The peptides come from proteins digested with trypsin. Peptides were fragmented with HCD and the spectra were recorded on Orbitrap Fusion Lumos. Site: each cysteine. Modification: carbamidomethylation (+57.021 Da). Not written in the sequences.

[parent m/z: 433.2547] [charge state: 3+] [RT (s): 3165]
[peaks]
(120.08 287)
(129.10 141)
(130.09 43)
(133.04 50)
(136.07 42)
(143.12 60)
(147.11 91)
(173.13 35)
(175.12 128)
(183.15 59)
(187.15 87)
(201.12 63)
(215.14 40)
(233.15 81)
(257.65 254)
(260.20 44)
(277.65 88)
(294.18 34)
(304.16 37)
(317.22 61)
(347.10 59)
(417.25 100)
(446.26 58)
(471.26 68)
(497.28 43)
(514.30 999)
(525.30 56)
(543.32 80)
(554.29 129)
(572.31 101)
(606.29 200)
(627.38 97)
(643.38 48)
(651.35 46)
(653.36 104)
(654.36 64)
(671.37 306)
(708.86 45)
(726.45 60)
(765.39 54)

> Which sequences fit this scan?
1) KENVTVLPLER - 0.99

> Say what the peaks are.
173.13: internal VT-CO | 175.12: y1 | 201.12: internal VT | 257.65: y4 2+ | 277.65: b5-H2O 2+ | 304.16: y2 | 417.25: y3 | 471.26: b4 | 497.28: y4-NH3 | 514.30: y4 | 554.29: b5-H2O | 572.31: b5 | 627.38: y5 | 643.38: a6 | 653.36: b6-H2O | 671.37: b6 | 726.45: y6

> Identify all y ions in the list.
y1, y2, y3, y4, y5 and y6.

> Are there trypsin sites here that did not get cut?
Uncut after K1; total 1.

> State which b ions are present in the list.
b4, b5 and b6.